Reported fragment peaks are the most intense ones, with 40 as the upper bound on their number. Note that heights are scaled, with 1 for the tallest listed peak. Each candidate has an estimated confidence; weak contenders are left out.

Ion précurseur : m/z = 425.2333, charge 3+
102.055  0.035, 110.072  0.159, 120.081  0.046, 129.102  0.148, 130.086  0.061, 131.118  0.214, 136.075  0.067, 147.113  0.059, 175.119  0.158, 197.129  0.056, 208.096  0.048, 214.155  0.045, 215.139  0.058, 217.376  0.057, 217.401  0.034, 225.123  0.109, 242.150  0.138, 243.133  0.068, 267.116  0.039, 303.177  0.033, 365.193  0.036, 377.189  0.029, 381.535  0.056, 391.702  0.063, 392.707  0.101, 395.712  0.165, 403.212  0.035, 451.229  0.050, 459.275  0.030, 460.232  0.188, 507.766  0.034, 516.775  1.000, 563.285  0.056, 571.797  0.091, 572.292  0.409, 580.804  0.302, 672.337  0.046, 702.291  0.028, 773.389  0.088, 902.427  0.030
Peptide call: LQLETTERQR
Certainty: confident
Could also be: nothing close
Share of listed intensity explained: 69%
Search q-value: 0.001
Organism: Mus musculus
Fragment annotation: 175.119 = y1 +R, 303.177 = y2 +Q, 459.275 = y3 +R, 395.712 = y6++ +TTE, 460.232 = y7++ +E, 516.775 = y8++ +L, 580.804 = y9++ +Q, 242.150 = b2 +LQ, 672.337 = y5-NH3, 773.389 = y6-NH3, 902.427 = y7-NH3, 451.229 = y7-H2O++, 507.766 = y8-H2O++, 571.797 = y9-H2O++, 572.292 = y9-NH3++, 225.123 = b2-NH3, 214.155 = a2, 215.139 = int(LE-CO), 243.133 = int(LE), 102.055 = immonium E

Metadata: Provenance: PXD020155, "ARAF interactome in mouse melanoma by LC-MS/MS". Source species: Mus musculus. Sample details: strain: NRAS-mutated mouse melanoma cells; material: cultured melanoma cells; medium: HAM F-12 with 10% fetal bovine serum; extract: anti-ARAF immunoprecipitation, on-bead tryptic digest. Protein cleavage by trypsin. These are HCD spectra acquired on Q Exactive HF-X.